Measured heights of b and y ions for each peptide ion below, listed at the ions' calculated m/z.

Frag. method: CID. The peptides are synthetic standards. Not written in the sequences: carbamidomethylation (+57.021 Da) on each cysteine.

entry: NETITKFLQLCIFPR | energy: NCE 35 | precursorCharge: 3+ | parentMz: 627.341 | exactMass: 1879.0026
mass/charge,int,annotation
1193.650,1,y9
1188.662,1,b10
1075.578,2,b9
1046.582,1,y8
947.520,3,b8
933.497,2,y7
883.487,3,y14²⁺
853.453,2,b14²⁺
834.436,3,b7
818.966,100,y13²⁺
805.439,12,y6
804.926,3,b13²⁺
768.442,22,y12²⁺
731.392,7,b12²⁺
711.900,29,y11²⁺
692.355,12,y5
687.367,2,b6
674.850,4,b11²⁺
661.376,5,y10²⁺
597.329,5,y9²⁺
594.835,10,b10²⁺
559.272,2,b5
538.293,5,b9²⁺
532.324,11,y4
523.794,2,y8²⁺
474.263,1,b8²⁺
467.252,4,y7²⁺
458.225,4,b4
419.240,11,y3
403.223,5,y6²⁺
346.681,2,y5²⁺
345.140,3,b3
344.187,1,b6²⁺
272.172,5,y2
244.093,9,b2
210.124,1,y3²⁺
175.119,1,y1

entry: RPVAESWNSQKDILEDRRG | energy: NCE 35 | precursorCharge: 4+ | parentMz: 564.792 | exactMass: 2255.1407
mass/charge,int,annotation
1398.676,1,b12
1316.692,1,y11
1283.649,1,b11
1229.660,1,y10
1155.554,4,b10
1101.601,1,y9
1050.527,1,y18²⁺
1027.496,2,b9
1002.001,2,y17²⁺
973.506,2,y8
952.466,11,y16²⁺
940.464,11,b8
934.961,8,b16²⁺
877.447,10,b15²⁺
858.479,7,y7
852.427,11,y14²⁺
826.421,23,b7
808.911,11,y13²⁺
756.384,8,b13²⁺
745.395,14,y6
727.710,13,b18³⁺
715.871,100,y12²⁺
700.687,44,y18³⁺
699.842,43,b12²⁺
668.336,13,y17³⁺
658.849,83,y11²⁺
642.328,13,b11²⁺
640.341,46,b6
635.313,7,y16³⁺
632.311,13,y5
623.643,9,b16³⁺
615.333,33,y10²⁺
611.634,4,y15³⁺
585.300,3,b15³⁺
578.281,2,b10²⁺
553.309,56,b5
551.304,34,y9²⁺
542.286,26,b14³⁺
539.609,31,y13³⁺
514.251,22,b9²⁺
504.592,9,b13³⁺
503.268,10,y4
487.257,31,y8²⁺
477.583,11,y12³⁺
470.735,27,b8²⁺
439.569,17,y11³⁺
429.743,93,y7²⁺
424.267,13,b4
413.714,12,b7²⁺
388.242,19,y3
373.201,5,y6²⁺
353.230,12,b3
325.174,3,y8³⁺
320.674,2,b6²⁺
286.831,3,y7³⁺
277.158,2,b5²⁺
254.161,5,b2
252.138,28,y4²⁺
249.137,1,y6³⁺
232.140,2,y2
194.624,27,y3²⁺
177.118,1,b3²⁺
168.428,1,y4³⁺

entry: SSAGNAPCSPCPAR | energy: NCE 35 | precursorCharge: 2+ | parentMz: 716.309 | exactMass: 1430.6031
mass/charge,int,annotation
1257.546,3,y12
1257.499,3,b13
1186.509,2,y11
1186.462,2,b12
1129.488,2,y10
1089.409,4,b11
1015.445,14,y9
944.408,100,y8
929.378,1,b10
847.355,3,y7
832.325,4,b9
745.293,2,b8
687.324,8,y6
672.793,1,y13²⁺
629.277,12,y12²⁺
600.292,15,y5
593.758,14,y11²⁺
585.263,2,b7
565.247,1,y10²⁺
503.239,1,y4
488.210,13,b6
472.707,3,y8²⁺
424.181,1,y7²⁺
417.173,3,b5
343.209,6,y3
303.130,1,b4
246.156,1,y2
246.108,1,b3

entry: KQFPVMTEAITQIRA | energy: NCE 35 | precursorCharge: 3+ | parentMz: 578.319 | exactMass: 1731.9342
mass/charge,int,annotation
1246.650,1,b11
1232.667,1,y11
1145.602,2,b10
1133.598,1,y10
1032.518,8,b9
1002.558,1,y9
961.481,5,b8
901.510,2,y8
832.439,4,b7
822.451,23,b14²⁺
802.927,4,y14²⁺
772.468,14,y7
744.400,72,b13²⁺
731.391,11,b6
701.430,23,y6
687.858,100,b12²⁺
665.363,5,y12²⁺
623.829,44,b11²⁺
600.350,7,b5
588.346,56,y5
573.305,1,b10²⁺
516.763,30,b9²⁺
501.783,5,y9²⁺
501.282,2,b4
487.299,31,y4
481.244,13,b8²⁺
451.259,3,y8²⁺
416.723,5,b7²⁺
404.229,10,b3
386.737,2,y7²⁺
366.199,2,b6²⁺
359.240,51,y3
351.219,5,y6²⁺
294.677,6,y5²⁺
257.161,1,b2
251.145,1,b4²⁺
246.156,18,y2
244.153,1,y4²⁺
180.124,1,y3²⁺

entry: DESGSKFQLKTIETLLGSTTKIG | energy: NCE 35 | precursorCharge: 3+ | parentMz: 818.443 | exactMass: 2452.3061
mass/charge,int,annotation
1847.975,1,b17
1790.953,1,b16
1702.995,1,y16
1677.869,1,b15
1574.936,1,y15
1564.785,1,b14
1463.738,2,b13
1461.852,1,y14
1334.695,5,b12
1333.757,6,y13
1232.710,7,y12
1221.611,2,b11
1189.644,2,b22²⁺
1169.647,1,y22²⁺
1133.102,100,b21²⁺
1120.563,13,b10
1119.626,13,y11
1105.126,9,y21²⁺
1069.055,56,b20²⁺
1061.609,9,y20²⁺
1033.099,10,y19²⁺
1018.531,12,b19²⁺
992.468,23,b9
990.583,14,y10
989.583,4,y18²⁺
968.007,12,b18²⁺
925.535,11,y17²⁺
924.491,7,b17²⁺
895.980,45,b16²⁺
889.535,10,y9
879.384,9,b8
839.438,16,b15²⁺
787.972,39,y15²⁺
782.896,17,b14²⁺
776.451,29,y8
732.372,17,b13²⁺
731.430,22,y14²⁺
667.851,10,b12²⁺
667.382,10,y13²⁺
663.367,41,y7
616.858,5,y12²⁺
611.309,7,b11²⁺
606.346,10,y6
604.257,4,b6
560.785,4,b10²⁺
560.316,4,y11²⁺
519.314,4,y5
496.738,2,b9²⁺
495.795,1,y10²⁺
476.162,4,b5
445.271,3,y9²⁺
440.196,2,b8²⁺
418.266,3,y4
389.130,3,b4
376.167,1,b7²⁺
332.187,1,y7²⁺
332.109,1,b3
317.218,3,y3
303.676,1,y6²⁺
260.160,1,y5²⁺
245.077,3,b2

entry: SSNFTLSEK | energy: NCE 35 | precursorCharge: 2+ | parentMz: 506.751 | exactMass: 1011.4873
mass/charge,int,annotation
925.463,3,y8
866.389,6,b8
838.430,64,y7
737.346,4,b7
724.388,100,y6
650.314,8,b6
577.319,62,y5
537.230,4,b5
476.271,20,y4
463.235,12,y8²⁺
436.183,29,b4
419.719,25,y7²⁺
363.187,36,y3
289.163,14,y5²⁺
289.114,14,b3
276.155,7,y2
238.639,1,y4²⁺
175.071,13,b2
147.113,4,y1

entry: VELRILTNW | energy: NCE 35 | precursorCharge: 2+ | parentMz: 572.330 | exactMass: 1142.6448
mass/charge,int,annotation
1044.584,1,y8
939.562,50,b8
915.541,18,y7
825.519,43,b7
802.457,5,y6
724.472,100,b6
646.356,6,y5
611.388,14,b5
533.272,9,y4
522.795,1,y8²⁺
498.303,11,b4
470.285,12,b8²⁺
420.188,46,y3
362.739,1,b6²⁺
342.202,2,b3
319.140,21,y2
306.197,1,b5²⁺
229.118,9,b2
205.097,15,y1

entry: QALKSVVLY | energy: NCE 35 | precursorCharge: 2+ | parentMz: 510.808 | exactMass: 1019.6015
mass/charge,int,annotation
892.550,2,y8
839.535,81,b8
821.513,21,y7
726.451,54,b7
708.429,14,y6
627.382,9,b6
580.334,8,y5
528.314,4,b5
493.302,49,y4
441.282,3,b4
420.271,80,b8²⁺
411.260,74,y7²⁺
394.234,16,y3
363.729,5,b7²⁺
354.718,2,y6²⁺
314.195,2,b6²⁺
313.187,9,b3
295.165,100,y2
264.661,1,b5²⁺
221.145,1,b4²⁺
200.103,4,b2
182.081,94,y1

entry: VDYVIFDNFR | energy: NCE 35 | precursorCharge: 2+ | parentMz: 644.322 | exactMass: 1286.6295
mass/charge,int,annotation
1188.568,1,y9
1113.525,2,b9
1073.542,11,y8
966.457,3,b8
910.478,19,y7
852.414,6,b7
811.410,92,y6
737.387,15,b6
698.326,100,y5
594.788,1,y9²⁺
590.318,53,b5
551.257,27,y4
537.274,18,y8²⁺
477.234,37,b4
455.743,1,y7²⁺
436.230,9,y3
406.208,1,y6²⁺
378.166,29,b3
322.187,5,y2
215.103,3,b2